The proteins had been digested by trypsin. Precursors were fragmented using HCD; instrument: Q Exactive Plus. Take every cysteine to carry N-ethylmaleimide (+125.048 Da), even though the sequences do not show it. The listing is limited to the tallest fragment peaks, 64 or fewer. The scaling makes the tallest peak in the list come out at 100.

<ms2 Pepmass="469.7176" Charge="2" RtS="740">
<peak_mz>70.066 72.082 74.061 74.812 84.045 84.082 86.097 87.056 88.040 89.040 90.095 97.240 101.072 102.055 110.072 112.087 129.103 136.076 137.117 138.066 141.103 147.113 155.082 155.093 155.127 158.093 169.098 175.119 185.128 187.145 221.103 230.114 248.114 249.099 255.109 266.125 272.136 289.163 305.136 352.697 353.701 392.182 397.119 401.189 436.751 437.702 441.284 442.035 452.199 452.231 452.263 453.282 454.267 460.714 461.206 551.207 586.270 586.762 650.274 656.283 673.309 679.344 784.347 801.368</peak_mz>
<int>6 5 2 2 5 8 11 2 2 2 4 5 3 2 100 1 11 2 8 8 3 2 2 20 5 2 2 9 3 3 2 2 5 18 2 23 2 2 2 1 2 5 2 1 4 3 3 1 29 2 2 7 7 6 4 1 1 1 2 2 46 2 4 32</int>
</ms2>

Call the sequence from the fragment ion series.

At charge 2+, a precursor m/z of 469.7176 gives a neutral mass of 937.421 Da.

y ions read from the C-terminal end; the starting point is water plus a proton (19.018):
y1 175.119: +156.101 = R
y2 289.163: +114.044 = N
y ion 673.309: +384.146 = tentatively C(+125.05) + R, order unknown
y ion 801.368: +128.059 = Q
From the last y ion to the whole peptide (MH+): 137.06 = H

b series, reading in from the N-terminus, initial value a proton (1.007):
b2 266.125: +265.118 = tentatively H + Q, order unknown
b4 551.207: +285.082 = tentatively C(+125.05) + G, order unknown
b5 650.274: +99.067 = V
Beyond the last b ion, up to the whole peptide (MH+, less water): 270.14 = tentatively N + R, order unknown

Combined: HQ(285.082 Da)VNR. These steps give only the mass of each gap.

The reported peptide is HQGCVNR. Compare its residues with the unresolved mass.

285.082: GC[Nethylmaleimide], 285.078 by calculation
Total: 937.419 Da calculated, 937.421 Da from the precursor.

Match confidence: 99%
Peak assignments:
72.082 → Imm-V
84.045 → Imm-Q-NH3
87.056 → Imm-N
101.072 → Imm-Q
110.072 → Imm-H
112.087 → Imm-R-NH3
158.093 → y(1)-NH3
175.119 → y(1)
248.114 → b(2)-H2O
249.099 → b(2)-NH3
266.125 → b(2)
272.136 → y(2)-NH3
289.163 → y(2)
305.136 → b(3)-H2O
401.189 → y(6)²⁺
460.714 → prec-H2O²⁺
461.206 → prec-NH3²⁺
551.207 → b(4)
650.274 → b(5)
656.283 → y(5)-NH3
673.309 → y(5)
784.347 → y(6)-NH3
801.368 → y(6)